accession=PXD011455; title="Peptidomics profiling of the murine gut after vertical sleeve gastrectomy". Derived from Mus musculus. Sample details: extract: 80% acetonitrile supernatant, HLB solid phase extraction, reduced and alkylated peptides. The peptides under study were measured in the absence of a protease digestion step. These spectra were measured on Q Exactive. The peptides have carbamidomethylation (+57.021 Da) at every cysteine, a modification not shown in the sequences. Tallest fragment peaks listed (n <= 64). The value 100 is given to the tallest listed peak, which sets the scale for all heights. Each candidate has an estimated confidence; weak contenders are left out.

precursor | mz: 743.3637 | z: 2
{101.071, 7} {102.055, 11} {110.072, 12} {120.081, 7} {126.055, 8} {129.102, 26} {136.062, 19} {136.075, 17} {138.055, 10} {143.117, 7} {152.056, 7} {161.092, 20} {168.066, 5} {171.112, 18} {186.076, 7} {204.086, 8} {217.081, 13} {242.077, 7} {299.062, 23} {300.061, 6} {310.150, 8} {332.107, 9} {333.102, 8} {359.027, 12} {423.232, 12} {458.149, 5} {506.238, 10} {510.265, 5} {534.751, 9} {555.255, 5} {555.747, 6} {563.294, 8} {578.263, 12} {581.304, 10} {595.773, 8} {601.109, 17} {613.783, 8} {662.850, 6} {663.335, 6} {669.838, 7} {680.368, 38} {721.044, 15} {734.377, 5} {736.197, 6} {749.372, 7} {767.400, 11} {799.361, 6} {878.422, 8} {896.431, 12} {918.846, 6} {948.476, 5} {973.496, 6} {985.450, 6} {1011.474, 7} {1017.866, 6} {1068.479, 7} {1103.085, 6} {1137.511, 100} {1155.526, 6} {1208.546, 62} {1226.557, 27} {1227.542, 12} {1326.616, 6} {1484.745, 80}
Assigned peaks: y2 at 161.092; b3 at 310.150; b4 at 423.232; b5 at 510.265; b6 at 581.304; b7 at 680.368; b8 at 767.400; b9 at 896.431; b10 at 1011.474; b10^2 at 506.238; b11 at 1068.479; b11^2 at 534.751; b12 at 1155.526; b12^2 at 578.263; b13 at 1226.557; b13^2 at 613.783; b6-18 at 563.294; b9-18 at 878.422; b12-18 at 1137.511; b13-18 at 1208.546; int AV-28 at 143.117; int AV at 171.112; int SE at 217.081; int SED at 332.107; immonium E at 102.055; immonium H at 110.072
Leading candidate: TAHLSAVSEDGSAVAA (near certain)
Modified residues: none; Formula: C61H100N18O25; Mass error: +1.4 ppm; Explained intensity: 52%; Residues whose order the peaks leave open: T1-H3